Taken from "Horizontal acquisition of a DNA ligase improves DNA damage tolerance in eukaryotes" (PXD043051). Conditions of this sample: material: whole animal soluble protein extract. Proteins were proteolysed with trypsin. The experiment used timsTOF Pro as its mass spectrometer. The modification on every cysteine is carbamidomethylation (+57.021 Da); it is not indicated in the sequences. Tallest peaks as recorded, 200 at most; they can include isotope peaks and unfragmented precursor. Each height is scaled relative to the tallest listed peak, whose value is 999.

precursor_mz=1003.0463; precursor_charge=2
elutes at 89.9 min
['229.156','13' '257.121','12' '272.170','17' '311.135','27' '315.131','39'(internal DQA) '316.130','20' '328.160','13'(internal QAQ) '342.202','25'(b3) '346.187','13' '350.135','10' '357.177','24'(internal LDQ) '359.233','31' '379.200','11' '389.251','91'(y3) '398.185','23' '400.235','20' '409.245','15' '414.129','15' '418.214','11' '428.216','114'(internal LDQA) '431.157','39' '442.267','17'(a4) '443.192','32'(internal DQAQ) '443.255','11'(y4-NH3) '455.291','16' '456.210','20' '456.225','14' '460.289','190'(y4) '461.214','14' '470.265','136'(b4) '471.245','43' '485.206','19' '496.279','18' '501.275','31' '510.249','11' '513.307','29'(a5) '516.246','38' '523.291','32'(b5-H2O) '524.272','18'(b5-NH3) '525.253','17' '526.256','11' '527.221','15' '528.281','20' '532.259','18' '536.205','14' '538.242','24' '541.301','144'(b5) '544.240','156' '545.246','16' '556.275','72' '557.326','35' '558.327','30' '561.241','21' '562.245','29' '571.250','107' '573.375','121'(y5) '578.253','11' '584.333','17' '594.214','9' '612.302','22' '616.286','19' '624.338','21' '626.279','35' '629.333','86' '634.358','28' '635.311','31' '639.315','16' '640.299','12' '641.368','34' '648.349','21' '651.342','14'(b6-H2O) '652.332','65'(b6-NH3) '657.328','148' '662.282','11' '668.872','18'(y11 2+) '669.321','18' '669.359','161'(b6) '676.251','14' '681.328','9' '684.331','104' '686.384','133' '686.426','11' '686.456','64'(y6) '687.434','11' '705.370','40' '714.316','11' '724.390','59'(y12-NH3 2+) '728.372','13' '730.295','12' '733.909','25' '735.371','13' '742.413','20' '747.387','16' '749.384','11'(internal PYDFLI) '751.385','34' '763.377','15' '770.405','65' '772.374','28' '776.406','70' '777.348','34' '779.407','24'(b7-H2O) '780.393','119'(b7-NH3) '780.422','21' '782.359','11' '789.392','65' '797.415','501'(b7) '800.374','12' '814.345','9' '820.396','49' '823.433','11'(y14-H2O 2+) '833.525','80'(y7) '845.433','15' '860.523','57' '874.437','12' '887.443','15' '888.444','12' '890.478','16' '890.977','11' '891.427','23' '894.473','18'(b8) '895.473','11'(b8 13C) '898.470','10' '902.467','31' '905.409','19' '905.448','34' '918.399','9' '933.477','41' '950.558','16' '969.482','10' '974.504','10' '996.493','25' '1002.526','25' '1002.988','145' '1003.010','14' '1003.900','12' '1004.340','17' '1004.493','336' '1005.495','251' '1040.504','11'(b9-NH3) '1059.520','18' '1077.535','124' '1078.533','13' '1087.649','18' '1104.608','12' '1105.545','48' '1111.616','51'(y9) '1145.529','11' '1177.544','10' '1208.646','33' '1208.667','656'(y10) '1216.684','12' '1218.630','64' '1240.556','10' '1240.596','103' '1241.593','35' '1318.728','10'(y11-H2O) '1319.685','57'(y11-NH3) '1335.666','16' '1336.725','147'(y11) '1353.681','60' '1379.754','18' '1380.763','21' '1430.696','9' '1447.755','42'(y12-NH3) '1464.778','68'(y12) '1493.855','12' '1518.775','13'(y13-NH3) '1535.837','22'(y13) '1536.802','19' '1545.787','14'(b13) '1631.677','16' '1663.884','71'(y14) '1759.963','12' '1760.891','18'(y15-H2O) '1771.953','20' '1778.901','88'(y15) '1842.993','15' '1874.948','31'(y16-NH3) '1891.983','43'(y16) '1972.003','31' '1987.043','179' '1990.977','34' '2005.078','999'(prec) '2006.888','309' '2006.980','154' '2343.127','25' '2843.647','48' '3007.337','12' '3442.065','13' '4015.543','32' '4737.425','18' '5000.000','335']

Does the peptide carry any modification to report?
No modification to report.

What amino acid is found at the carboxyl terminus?
It is arginine (R).

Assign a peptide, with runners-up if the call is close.
ILDQAQQPYDFLIATIR
Match probability: 99%

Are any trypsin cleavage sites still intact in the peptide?
Zero missed sites.

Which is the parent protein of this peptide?
Progesterone-induced-blocking factor 1 (EDS130_LOCUS16313, A0A814FIN1, Adineta ricciae), residues 575 to 591.